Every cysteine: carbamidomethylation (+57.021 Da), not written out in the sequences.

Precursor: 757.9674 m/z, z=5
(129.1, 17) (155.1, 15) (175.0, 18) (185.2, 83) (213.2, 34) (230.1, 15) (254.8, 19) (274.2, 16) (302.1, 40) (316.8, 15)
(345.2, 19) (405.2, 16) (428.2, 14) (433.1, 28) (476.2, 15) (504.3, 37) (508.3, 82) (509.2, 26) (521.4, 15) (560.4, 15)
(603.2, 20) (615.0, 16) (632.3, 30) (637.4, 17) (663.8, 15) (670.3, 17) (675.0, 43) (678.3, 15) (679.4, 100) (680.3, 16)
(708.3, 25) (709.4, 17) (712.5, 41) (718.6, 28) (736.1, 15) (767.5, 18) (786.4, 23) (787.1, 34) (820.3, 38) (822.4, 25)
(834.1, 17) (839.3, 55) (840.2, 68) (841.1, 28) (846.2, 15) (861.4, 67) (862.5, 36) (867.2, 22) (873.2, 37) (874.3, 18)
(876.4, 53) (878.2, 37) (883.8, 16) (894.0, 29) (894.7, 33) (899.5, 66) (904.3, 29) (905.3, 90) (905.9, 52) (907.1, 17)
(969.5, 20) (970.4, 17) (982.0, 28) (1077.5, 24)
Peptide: VIPGFM[Oxidation]AQGGDPTGTGMSGSDKPNLKQEFNAEPHVR, 50% or VIPGFMAQGGDPTGTGM[Oxidation]SGSDKPNLKQEFNAEPHVR, 40%
The doubt is over which residue is modified.
Matched peaks (best match): y1 at 175.0; y2 at 274.2; y4 at 508.3; y4++ at 254.8; y5 at 637.4; y6 at 708.3; y7 at 822.4; y8 at 969.5; y14++ at 840.2; y15++ at 904.3; y19++ at 1077.5; y19+++ at 718.6; y23+++ at 834.1; b2 at 213.2; b18++ at 861.4; a2 at 185.2; y4 iso1 at 509.2

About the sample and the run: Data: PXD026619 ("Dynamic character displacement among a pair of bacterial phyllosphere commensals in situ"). Species in the dataset: Rhizobium sp. Leaf68 and Sphingomonas sp. Leaf257. Cell pellets lysed in urea with sonication, reduced, alkylated, trypsin digested, C18 desalted; analysed by nanoUPLC on Orbitrap Fusion Tribrid, 3% ACN/0.1% FA resolubilization. The protease used was trypsin. The instrument was Orbitrap Fusion, and the fragmentation method was HCD. Fragments were measured at unit resolution, so match them within 0.5 m/z.